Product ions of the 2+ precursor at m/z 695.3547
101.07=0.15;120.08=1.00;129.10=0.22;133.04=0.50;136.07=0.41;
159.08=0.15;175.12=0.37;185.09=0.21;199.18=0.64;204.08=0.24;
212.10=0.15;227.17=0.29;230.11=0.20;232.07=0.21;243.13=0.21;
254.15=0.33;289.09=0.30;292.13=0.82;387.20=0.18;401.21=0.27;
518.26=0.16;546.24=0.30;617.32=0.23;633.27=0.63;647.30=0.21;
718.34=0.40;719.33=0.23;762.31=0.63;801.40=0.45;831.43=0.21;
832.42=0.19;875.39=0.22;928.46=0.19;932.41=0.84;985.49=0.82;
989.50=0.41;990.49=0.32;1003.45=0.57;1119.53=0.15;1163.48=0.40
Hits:
1. ASLEGTLAETQNR 0.99
Mods: none
Molecular formula: C56H96N18O23
Monoisotopic mass: 1388.6896 Da
Precursor error: +3.8 ppm
Explained intensity: 17%
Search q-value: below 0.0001
Species: Sparus aurata
Neutral mass: 1388.695 Da
Order taken from the database: A1-S2, L3-E4, G5-T6, T10-N12
Ions assigned: {"175.12": "y1", "518.26": "y4", "647.30": "y5", "718.34": "y6", "831.43": "y7", "989.50": "y9", "159.08": "b2", "254.15": "b3-H2O", "101.07": "immonium Q"}
Another precursor seems to contribute: LLC(cam)AGLESPNC(cam)R [z=2] - b2 227.17, b3 387.20, y4 546.24, y5 633.27, y6 762.31, y7 875.39, y8 932.41, y9 1003.45, y10 1163.48

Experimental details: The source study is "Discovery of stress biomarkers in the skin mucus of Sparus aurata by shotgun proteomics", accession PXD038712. The origin of the sample is Sparus aurata. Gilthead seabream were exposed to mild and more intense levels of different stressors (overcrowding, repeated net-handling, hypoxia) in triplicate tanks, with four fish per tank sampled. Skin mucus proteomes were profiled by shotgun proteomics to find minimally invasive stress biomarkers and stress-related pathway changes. Peptides were generated by digestion with trypsin. Instrument of acquisition: Q Exactive.